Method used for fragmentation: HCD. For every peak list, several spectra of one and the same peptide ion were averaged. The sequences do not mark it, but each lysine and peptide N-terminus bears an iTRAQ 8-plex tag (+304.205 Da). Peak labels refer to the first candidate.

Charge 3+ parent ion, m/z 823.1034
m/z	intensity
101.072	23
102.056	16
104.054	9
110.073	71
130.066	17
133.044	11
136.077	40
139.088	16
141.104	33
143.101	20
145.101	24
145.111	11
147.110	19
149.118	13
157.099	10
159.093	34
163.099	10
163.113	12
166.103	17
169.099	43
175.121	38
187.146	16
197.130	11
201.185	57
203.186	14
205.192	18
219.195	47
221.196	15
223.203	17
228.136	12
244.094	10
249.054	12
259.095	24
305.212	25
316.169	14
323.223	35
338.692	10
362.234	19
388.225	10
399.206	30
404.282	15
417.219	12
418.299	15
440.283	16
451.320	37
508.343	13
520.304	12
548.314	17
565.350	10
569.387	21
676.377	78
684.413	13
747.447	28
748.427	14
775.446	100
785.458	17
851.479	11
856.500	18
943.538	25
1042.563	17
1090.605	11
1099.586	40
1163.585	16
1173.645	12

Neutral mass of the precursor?
2466.288 Da. Working: subtract the proton mass 1.00728 from the m/z, then multiply by 3.

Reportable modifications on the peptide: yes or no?
Yes, it carries oxidation on M19.

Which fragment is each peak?
175.121 [y1+ +R] | 520.304 [y4+ +VVM(ox)] | 1163.585 [y11+] | 362.234 [b1+ +G] | 548.314 [b2+ +W] | 676.377 [b3+ +Q] | 775.446 [b4+ +V] | 943.538 [b6+ +PA] | 1090.605 [b7+ +F] | 569.387 [y5-CH4SO+] | 684.413 [y6-CH4SO+] | 785.458 [y7-CH4SO+] | 856.500 [y8-CH4SO+] | 1042.563 [y10-CH4SO+] | 1099.586 [y11-CH4SO+] | 1173.645 [b8-H2O+] | 747.447 [a4+] | 228.136 [internal LGG] | 244.094 [internal GGE] | 316.169 [internal PAF] | 417.219 [internal PAFT] | 101.072 [immonium Q] | 102.056 [immonium E] | 104.054 [immonium M] | 159.093 [immonium W] | 305.212 [tag ion]

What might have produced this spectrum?
GWQVPAFTLGGEATDIVVM(ox)R (confidence 99%)

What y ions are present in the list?
y1, y4 and y11.

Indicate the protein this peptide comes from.
Glutamate decarboxylase alpha (gadA, P69908), residues 403 to 422; the same sequence is also encoded elsewhere (other genes: 1).

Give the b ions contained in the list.
b1, b2, b3, b4, b6 and b7.

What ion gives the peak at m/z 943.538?
You are looking at b6+ at m/z 943.538, which corresponds to the first 6 residues (GWQVPA), charge 1+.